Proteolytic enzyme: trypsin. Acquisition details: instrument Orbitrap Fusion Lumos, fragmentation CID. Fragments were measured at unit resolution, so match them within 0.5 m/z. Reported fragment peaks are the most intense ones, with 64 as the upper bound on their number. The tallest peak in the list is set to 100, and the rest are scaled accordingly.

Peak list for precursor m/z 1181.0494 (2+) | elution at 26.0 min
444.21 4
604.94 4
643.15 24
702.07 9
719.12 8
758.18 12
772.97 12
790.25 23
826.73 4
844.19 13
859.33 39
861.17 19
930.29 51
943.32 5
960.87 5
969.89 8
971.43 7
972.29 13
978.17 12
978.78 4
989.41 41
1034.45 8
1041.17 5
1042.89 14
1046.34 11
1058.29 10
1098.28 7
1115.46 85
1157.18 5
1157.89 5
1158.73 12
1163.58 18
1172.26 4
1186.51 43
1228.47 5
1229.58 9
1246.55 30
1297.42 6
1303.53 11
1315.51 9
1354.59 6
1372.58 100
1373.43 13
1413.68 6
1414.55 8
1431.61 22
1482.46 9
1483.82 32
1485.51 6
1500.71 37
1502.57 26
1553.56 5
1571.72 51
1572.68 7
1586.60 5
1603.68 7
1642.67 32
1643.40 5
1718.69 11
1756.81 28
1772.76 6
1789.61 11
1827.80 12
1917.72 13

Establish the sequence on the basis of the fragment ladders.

With a charge of 2+, the precursor at m/z 1181.0494 amounts to 2360.084 Da as a neutral molecule.

Reading the y ions from the C-terminus, with water plus a proton (19.018) as the start:
y? 444.21: +425.19 = residues not identified by this step
y? 643.15: +198.94 = possibly A + K/Q (order not shown)
y? 758.18: +115.03 = D
y? 859.33: +101.15 = T
y? 930.29: +70.96 = A
y? 1058.29: +128.00 = K/Q
y? 1115.46: +57.17 = G
y? 1186.51: +71.05 = A
y? 1315.51: +129.00 = E
y? 1372.58: +57.07 = G
y? 1500.71: +128.13 = K/Q
y? 1571.72: +71.01 = A
y? 1642.67: +70.95 = A
y? 1756.81: +114.14 = N
y? 1827.80: +70.99 = A
Gap between the last y ion and the whole peptide (MH+): 533.29 = residues not identified by this step

b series read N-terminus first; origin at a proton (1.007):
b? 790.25: +789.24 = residues not identified by this step
b? 861.17: +70.92 = A
b? 989.41: +128.24 = K/Q
b? 1046.34: +56.93 = G
b? 1246.55: +200.21 = possibly A + E, or L/I + S, or T + V (order not shown)
b? 1303.53: +56.98 = G
b? 1431.61: +128.08 = K/Q
b? 1502.57: +70.96 = A
b? 1603.68: +101.11 = T
b? 1718.69: +115.01 = D
b? 1789.61: +70.92 = A
b? 1917.72: +128.11 = K/Q
Last b ion to MH+ minus water: 425.36 = residues not identified by this step

Together the steps give (533.29 Da)ANAA(K/Q)GEAG(K/Q)ATDA(K/Q)(425.19 Da), with each open stretch written as its mass.

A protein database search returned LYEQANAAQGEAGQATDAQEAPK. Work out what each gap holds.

The gap of 533.29 is LYEQ, calculated 533.249.
The gap of 425.19 is EAPK, calculated 425.227.
The whole peptide comes to 2360.088 Da, against 2360.084 measured.

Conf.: 99%
Labelled peaks: 444.21 [y4], 643.15 [y6], 758.18 [y7], 790.25 [b7], 844.19 [b8-NH3], 859.33 [y8], 861.17 [b8], 930.29 [y9], 971.43 [b9-H2O], 972.29 [b9-NH3], 989.41 [b9], 1042.89 [y21(2+)], 1046.34 [b10], 1058.29 [y10], 1115.46 [y11], 1186.51 [y12], 1228.47 [b12-H2O], 1246.55 [b12], 1297.42 [y13-H2O], 1303.53 [b13], 1315.51 [y13], 1354.59 [y14-H2O], 1372.58 [y14], 1373.43 [y14 iso1], 1413.68 [b14-H2O], 1414.55 [b14-NH3], 1431.61 [b14], 1485.51 [b15-NH3], 1500.71 [y15], 1502.57 [b15], 1553.56 [y16-H2O], 1571.72 [y16], 1572.68 [y16 iso1], 1586.60 [b16-NH3], 1603.68 [b16], 1642.67 [y17], 1718.69 [b17], 1756.81 [y18], 1772.76 [b18-NH3], 1789.61 [b18], 1827.80 [y19], 1917.72 [b19]